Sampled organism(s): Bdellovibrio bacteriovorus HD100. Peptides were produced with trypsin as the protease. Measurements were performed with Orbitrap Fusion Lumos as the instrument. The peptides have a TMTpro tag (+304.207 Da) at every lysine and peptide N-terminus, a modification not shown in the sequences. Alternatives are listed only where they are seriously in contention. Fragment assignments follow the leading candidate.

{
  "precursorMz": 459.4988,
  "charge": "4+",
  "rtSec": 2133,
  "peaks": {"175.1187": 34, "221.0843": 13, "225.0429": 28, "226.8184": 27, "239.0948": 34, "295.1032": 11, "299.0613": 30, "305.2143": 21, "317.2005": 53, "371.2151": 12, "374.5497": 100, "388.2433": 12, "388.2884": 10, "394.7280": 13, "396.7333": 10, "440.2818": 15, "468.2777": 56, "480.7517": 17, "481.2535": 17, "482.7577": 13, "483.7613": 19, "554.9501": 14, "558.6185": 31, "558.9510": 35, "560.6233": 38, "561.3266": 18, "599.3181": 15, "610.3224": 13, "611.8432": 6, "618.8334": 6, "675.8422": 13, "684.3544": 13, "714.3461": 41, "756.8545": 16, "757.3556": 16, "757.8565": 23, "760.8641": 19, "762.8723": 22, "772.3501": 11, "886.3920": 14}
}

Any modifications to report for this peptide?
No modification to report.

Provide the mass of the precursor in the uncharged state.
Subtract 1.00728 from the m/z and multiply the result by 4: 1833.966 Da.

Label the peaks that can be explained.
175.1187,y1 +R
388.2433,y3 +GR
317.2005,y5^3+ +KE
561.3266,y7^2+ +GD
374.5497,y7^3+
618.8334,y8^2+ +D
684.3544,y9^2+ +M
468.2777,b1 +Y
599.3181,b2 +M
714.3461,b3 +D
886.3920,b5 +GD
371.2151,y3-NH3
610.3224,y8-NH3^2+
675.8422,y9-NH3^2+
440.2818,a1
305.2143,cleaved tag

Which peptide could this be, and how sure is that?
YMDGDKEGRR
Estimated confidence: 0.99